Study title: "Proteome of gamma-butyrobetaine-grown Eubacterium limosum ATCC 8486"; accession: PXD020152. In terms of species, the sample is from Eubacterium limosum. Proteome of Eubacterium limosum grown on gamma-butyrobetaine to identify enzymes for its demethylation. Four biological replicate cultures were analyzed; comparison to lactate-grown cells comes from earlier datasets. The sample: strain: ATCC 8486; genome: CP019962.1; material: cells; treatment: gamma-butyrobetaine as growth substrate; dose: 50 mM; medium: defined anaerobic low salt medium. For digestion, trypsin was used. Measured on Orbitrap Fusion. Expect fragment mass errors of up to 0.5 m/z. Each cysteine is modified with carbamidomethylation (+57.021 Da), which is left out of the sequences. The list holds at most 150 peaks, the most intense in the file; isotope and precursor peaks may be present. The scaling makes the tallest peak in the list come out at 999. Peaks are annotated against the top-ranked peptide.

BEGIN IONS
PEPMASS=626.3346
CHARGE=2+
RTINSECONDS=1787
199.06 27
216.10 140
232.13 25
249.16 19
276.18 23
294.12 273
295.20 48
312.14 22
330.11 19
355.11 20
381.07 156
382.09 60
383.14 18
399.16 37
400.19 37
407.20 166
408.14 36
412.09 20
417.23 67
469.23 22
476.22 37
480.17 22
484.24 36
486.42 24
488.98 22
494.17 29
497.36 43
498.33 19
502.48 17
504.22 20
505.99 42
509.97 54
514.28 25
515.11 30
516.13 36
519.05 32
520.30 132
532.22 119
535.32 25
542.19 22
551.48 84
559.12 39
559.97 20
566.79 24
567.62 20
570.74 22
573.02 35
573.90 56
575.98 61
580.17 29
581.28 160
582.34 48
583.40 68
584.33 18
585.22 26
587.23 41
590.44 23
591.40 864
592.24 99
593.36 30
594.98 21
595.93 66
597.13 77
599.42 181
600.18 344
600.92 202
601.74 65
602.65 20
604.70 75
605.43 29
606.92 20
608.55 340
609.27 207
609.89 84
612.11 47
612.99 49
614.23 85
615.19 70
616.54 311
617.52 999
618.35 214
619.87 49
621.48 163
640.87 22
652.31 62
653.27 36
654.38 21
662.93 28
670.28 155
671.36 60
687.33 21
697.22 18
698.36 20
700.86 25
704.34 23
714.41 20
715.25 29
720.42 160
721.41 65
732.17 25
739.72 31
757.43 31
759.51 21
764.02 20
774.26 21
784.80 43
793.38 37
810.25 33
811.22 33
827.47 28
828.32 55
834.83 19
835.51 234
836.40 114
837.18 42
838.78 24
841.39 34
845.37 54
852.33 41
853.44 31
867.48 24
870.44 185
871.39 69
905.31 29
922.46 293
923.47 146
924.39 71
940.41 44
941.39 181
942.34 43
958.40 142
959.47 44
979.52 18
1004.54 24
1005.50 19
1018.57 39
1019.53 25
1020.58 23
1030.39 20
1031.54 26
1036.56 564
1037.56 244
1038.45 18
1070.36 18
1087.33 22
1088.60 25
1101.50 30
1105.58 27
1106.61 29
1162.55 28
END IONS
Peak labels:
294.12,y2
407.20,y3
520.30,y4
621.48,y5
720.42,y6
835.51,y7
922.46,y8
1036.56,y9
216.10,b2
330.11,b3
417.23,b4
532.22,b5
845.37,b8
958.40,b9
1105.58,b10
276.18,y2-18
199.06,b2-17
312.14,b3-18
399.16,b4-18
515.11,b5-17
614.23,b6-17
715.25,b7-17
828.32,b8-17
940.41,b9-18
941.39,b9-17
617.52,parent-18^2+
408.14,y3 13C
721.41,y6 13C
836.40,y7 13C
923.47,y8 13C
942.34,b9-17 13C
959.47,b9 13C
1037.56,y9 13C
Call: TNNSDVTLIFK
Conf.: 0.99
Modifications: none
Formula: C55H90N14O19
Monoisotopic mass: 1250.6507 Da
Error: +3.2 ppm
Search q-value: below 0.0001
Protein match: Glucose-1-phosphate adenylyltransferase subunit GlgD (glgD, A0AAC9QTD6)
Residues: 143-153
Species: Eubacterium limosum
Order taken from the database: T1-N2